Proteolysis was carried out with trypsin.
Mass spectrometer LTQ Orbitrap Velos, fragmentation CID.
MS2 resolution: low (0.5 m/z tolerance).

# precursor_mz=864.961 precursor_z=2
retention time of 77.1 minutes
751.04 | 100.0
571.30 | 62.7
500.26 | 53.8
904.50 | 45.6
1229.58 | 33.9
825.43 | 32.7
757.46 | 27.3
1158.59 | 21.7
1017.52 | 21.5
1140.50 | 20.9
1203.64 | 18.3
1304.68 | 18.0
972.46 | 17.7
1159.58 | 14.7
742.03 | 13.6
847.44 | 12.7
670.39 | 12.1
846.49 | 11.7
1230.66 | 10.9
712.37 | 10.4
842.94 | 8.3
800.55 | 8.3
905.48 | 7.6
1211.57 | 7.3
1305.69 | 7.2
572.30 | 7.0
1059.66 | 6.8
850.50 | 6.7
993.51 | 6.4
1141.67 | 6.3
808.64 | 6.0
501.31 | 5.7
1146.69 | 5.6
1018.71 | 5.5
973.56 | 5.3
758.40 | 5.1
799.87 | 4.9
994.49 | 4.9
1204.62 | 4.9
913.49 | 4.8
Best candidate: IDPVTGEIFSVAPLDR (prob. 99%)
Elemental formula: C78H125N19O25
Backbone bonds with an ion: 11 of 15
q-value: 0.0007
From protein: Cadherin-17 (CDH17, A0A8D0NQ50)
Residues: 612-627
Neutral mass: 1727.907 Da
Stretches of unproven order: P3-V4, P13-R16
Assignments: 500.26 is y4, 501.31 is y4 iso1, 571.30 is y5, 572.30 is y5 iso1, 670.39 is y6, 712.37 is b7, 742.03 is y14-H2O(2+), 751.04 is y14(2+), 757.46 is y7, 758.40 is y7 iso1, 808.64 is y15(2+), 825.43 is b8, 904.50 is y8, 905.48 is y8 iso1, 972.46 is b9, 973.56 is b9 iso1, 1017.52 is y9, 1018.71 is y9 iso1, 1059.66 is b10, 1140.50 is b11-H2O, 1141.67 is b11-H2O iso1, 1146.69 is y10, 1158.59 is b11, 1159.58 is b11 iso1, 1203.64 is y11, 1204.62 is y11 iso1, 1211.57 is b12-H2O, 1229.58 is b12, 1230.66 is b12 iso1, 1304.68 is y12, 1305.69 is y12 iso1